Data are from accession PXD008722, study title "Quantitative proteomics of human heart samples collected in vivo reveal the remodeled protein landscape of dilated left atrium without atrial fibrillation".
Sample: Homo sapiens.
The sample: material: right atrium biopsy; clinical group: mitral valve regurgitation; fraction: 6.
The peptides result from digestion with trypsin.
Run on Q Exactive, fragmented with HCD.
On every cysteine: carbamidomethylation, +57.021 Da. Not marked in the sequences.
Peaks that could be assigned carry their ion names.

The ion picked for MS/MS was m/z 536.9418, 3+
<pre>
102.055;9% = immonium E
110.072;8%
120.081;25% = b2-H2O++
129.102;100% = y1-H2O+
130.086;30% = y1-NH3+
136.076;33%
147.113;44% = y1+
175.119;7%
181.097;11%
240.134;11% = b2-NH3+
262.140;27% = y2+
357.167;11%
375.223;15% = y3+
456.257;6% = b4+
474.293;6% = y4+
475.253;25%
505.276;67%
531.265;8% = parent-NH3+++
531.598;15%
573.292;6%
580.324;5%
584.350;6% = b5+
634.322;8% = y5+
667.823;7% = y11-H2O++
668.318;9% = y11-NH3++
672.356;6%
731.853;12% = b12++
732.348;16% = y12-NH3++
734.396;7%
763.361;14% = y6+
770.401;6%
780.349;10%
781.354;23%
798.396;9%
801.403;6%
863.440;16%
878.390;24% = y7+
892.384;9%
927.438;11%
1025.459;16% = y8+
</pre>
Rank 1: KQQAKFDECVLDK
Confidence: 0.99
Alternatives: none
PTMs: only the fixed ones | Chemical formula: C69H113N19O23S | Calculated monoisotopic mass: 1607.7977 Da | Intensity explained: 57% | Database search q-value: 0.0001 | Taxon: Homo sapiens | Residues the ladder does not order: K1-A4